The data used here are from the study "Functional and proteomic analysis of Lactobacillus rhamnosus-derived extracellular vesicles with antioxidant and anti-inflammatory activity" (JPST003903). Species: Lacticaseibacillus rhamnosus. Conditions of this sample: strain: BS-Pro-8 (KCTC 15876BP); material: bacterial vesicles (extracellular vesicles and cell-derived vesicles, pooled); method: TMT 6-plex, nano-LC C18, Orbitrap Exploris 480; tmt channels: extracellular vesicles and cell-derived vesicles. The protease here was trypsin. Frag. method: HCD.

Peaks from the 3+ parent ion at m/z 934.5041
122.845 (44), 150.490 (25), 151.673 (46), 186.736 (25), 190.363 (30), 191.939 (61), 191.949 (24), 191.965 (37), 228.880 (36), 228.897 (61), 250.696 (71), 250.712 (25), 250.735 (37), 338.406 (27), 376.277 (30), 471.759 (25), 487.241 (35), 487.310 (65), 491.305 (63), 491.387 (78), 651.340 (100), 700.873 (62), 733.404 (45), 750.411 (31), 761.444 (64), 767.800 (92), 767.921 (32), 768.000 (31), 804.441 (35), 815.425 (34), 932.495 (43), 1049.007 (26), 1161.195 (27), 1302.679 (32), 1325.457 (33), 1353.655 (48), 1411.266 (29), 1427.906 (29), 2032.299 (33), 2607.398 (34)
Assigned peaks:
y1 376.277
y2 491.305
y4 733.404
y5 804.441
y6 932.495
y9 1302.679
b10++ 651.340
b11++ 700.873
b12++ 750.411
Top candidate: [+229.1629]-LAHYGSTINDVVEQIQANQDK[+229.1629] 0.90
PTMs: a TMT 6/10/11-plex tag on the N-terminus and a TMT 6/10/11-plex tag on K21; Chemical formula: C116[13C]8H199N31[15N]2O40; Monoisotopic mass: 2800.4761 Da; Mass error: +5.1 ppm; Observed mass: 2800.490 Da